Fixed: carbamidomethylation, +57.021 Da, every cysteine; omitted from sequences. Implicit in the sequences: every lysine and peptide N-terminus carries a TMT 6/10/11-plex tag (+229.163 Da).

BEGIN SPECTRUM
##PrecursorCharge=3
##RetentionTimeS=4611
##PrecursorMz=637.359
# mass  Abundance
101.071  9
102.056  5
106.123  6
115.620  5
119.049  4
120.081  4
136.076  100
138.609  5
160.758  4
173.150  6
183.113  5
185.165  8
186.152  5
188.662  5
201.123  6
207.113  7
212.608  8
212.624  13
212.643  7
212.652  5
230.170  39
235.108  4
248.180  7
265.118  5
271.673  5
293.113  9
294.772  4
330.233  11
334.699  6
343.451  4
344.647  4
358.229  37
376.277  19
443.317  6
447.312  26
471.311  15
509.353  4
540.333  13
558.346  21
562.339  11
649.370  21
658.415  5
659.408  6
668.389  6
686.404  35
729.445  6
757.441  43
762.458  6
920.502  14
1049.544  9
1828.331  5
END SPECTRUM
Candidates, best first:
1. QISQAYEVLSDAK	99%
Modified residues: only the fixed ones
Molecular formula: C79[13C]8H142N18[15N]2O27
Theoretical neutral mass: 1909.0562 Da
Bonds covered: 12 of 12
Explained peaks: 376.277 = y1 | 447.312 = y2 | 562.339 = y3 | 649.370 = y4 | 762.458 = y5 | 358.229 = b1 | 471.311 = b2 | 558.346 = b3 | 686.404 = b4 | 757.441 = b5 | 920.502 = b6 | 1049.544 = b7 | 540.333 = b3-H2O | 668.389 = b4-H2O | 330.233 = a1 | 443.317 = a2 | 729.445 = a5 | 183.113 = int. IS-H2O | 201.123 = int. IS | 207.113 = int. AY-CO | 235.108 = int. AY | 265.118 = int. YE-CO | 293.113 = int. YE | 101.071 = immonium Q | 102.056 = immonium E | 136.076 = immonium Y | 230.170 = intact tag

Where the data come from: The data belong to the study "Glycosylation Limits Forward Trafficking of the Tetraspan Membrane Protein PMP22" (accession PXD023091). Sample species: Homo sapiens. Sample conditions: strain: HEK293; material: cell lysate; treatment: anti-myc co-immunoprecipitation (PMP22 bait); extract: anti-myc immunoprecipitate; method: TMT 6-plex, MudPIT LC-MS/MS. For digestion, trypsin was used. The technique used to fragment the peptides was HCD.